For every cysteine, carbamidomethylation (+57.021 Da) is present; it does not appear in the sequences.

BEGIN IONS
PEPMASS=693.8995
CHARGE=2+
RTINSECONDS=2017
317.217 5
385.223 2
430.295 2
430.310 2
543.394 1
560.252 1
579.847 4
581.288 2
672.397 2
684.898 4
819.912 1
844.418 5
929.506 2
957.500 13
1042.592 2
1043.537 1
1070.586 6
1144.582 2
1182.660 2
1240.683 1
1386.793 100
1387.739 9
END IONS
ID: LDRDTSGVLLLGK (confidence 0.99)
Modified residues: none
Error: -2.4 ppm
Explained intensity: 87%
Bond coverage: 6 of 12
Protein match: Pseudouridine synthase (CCNA_02059, A0A0H3C9P6)
Measured neutral mass: 1385.784 Da
Order not shown by the fragments: L1-D2, D4-V8, L11-G12
Interpreted peaks: 317.217 = y3, 385.223 = b3, 430.310 = y4, 543.394 = y5, 579.847 = y11^2+, 684.898 = prec-18^2+, 844.418 = b8, 929.506 = a9, 957.500 = b9, 1042.592 = a10, 1070.586 = b10, 1240.683 = b12, 1386.793 = prec

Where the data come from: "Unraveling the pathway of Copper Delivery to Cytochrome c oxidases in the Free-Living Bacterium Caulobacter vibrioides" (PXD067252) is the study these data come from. The sample material stems from Caulobacter vibrioides NA1000. The sample: strain: NA1000; material: whole cells. Digestion was done with trypsin. The experiment used timsTOF Pro as its mass spectrometer.